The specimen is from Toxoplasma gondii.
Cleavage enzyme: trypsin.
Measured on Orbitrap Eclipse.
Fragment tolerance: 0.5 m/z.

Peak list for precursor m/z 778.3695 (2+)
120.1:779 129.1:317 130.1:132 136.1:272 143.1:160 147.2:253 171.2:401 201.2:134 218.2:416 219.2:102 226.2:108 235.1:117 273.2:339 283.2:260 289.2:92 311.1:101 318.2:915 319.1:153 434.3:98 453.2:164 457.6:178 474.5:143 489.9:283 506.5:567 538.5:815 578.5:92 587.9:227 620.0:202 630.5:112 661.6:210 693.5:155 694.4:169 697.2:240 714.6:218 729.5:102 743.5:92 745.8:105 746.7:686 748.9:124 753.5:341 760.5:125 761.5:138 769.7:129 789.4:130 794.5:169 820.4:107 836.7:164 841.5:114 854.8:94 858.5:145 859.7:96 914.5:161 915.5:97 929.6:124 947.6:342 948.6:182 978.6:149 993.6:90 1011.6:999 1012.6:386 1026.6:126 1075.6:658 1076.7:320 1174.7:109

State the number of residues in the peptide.
It has 13 residues.

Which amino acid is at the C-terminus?
The residue is lysine (K).

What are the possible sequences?
#1 VAFYPHM[+15.9949]LM[+15.9949]TDAK | 99%

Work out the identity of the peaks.
318.2 [b3], 538.5 [y9(2+)], 120.1 [imm F], 1075.6 [y9], 218.2 [y2], 171.2 [b2], 1076.7 [y9 13C], 129.1 [y1-18], 489.9 [y8(2+)], 136.1 [imm Y], 147.2 [y1], 620.0 [y10(2+)], 694.4 [y6], 453.2 [a4], 143.1 [a2], 693.5 [y11(2+)], 978.6 [y8], 201.2 [y2-17], 769.7 [parent-18(2+)], 841.5 [y7], 434.3 [y4]

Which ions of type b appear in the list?
b2 and b3.

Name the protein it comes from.
Cytochrome b (MT-CYB, O20672), residues 213 to 225; the same sequence is also encoded elsewhere (other genes: 7).

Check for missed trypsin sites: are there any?
None were missed.

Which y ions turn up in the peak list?
y1, y2, y4, y6, y7, y8, y9, y10 and y11.